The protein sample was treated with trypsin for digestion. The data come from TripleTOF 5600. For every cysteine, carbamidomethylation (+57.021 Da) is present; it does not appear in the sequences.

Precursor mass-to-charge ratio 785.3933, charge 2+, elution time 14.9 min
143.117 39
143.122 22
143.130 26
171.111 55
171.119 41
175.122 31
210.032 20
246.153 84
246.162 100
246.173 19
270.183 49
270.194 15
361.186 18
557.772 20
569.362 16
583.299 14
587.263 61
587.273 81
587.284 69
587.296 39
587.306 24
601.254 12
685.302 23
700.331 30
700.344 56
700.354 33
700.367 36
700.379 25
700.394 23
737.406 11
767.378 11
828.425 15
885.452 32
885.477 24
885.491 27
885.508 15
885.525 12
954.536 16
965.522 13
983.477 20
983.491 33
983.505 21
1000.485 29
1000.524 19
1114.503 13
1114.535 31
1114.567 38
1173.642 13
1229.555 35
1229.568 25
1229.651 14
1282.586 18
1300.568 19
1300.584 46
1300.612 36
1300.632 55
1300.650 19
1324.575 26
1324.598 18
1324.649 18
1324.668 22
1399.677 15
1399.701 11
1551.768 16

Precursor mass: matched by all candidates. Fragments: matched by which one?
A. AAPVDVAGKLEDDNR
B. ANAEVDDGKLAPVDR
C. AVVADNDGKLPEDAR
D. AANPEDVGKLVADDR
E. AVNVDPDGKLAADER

Best fit: C
Matched ions (b and y): 1 for A, 1 for B, 18 for C, 1 for D and 4 for E.

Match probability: 99%
Interpreted peaks:
a2 143.117
b2 171.111
y1 175.122
y2 246.153
b3 270.183
y3 361.186
y10(2+) 557.772
y5 587.273
b7 685.302
y13(2+) 700.344
y6 700.367
y8 885.477
b10-H2O 965.522
y9-NH3 983.477
b10 983.505
y9 1000.524
y10 1114.535
y11 1229.568
y12-H2O 1282.586
y12 1300.612
b13 1324.649
y13 1399.677